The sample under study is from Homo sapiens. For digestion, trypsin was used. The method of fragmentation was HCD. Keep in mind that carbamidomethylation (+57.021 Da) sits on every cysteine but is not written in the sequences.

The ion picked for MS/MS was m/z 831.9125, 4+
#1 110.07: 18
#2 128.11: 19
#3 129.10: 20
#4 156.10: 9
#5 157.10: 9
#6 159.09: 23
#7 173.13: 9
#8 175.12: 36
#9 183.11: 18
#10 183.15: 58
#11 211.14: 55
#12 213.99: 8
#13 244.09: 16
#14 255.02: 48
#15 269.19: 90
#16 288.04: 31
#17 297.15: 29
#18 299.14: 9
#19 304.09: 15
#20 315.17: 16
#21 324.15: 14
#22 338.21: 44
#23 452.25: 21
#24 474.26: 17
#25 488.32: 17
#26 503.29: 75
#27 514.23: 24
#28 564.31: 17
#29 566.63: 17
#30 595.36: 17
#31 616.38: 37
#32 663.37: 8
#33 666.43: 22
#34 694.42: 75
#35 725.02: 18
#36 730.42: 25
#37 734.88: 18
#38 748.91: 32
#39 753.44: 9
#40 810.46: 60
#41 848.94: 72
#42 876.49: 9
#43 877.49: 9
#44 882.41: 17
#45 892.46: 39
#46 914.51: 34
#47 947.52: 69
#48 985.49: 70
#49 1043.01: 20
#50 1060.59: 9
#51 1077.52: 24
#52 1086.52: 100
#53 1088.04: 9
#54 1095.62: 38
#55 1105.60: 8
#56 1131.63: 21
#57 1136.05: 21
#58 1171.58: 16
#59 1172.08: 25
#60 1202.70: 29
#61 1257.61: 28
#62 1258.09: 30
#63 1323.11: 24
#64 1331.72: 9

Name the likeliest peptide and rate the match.
[Acetyl]-LLSNPLMGDAVSDWSPMHEAAIHGHQLSLR
Est. probability: 99%

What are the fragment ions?
110.07 → immonium H
128.11 → a1
156.10 → b1
159.09 → immonium W
175.12 → y1
183.15 → int(PL-CO)
211.14 → int(PL)
244.09 → int(GDA)
269.19 → b2
297.15 → int(LSN-H2O)
299.14 → int(SNP)
304.09 → int(MGD)
315.17 → int(LSN)
338.21 → b3-H2O
452.25 → b4-H2O
474.26 → y8^2
488.32 → y4
514.23 → int(PLMGD)
616.38 → y5
663.37 → b6-NH3
734.88 → y13^2
753.44 → y6
810.46 → y7
848.94 → y15^2
882.41 → y24^3
892.46 → y16^2
947.52 → y8
985.49 → y17^2
1043.01 → y18^2
1060.59 → y9
1077.52 → y19-H2O^2
1086.52 → y19^2
1131.63 → y10
1136.05 → y20^2
1171.58 → y21^2
1172.08 → y21^2+i
1202.70 → y11
1257.61 → y23^2
1258.09 → b23^2
1323.11 → y24^2
1331.72 → y12

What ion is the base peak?
At m/z 1086.52: y19^2, corresponding to the last 19 residues (SDWSPMHEAAIHGHQLSLR), charge 2+.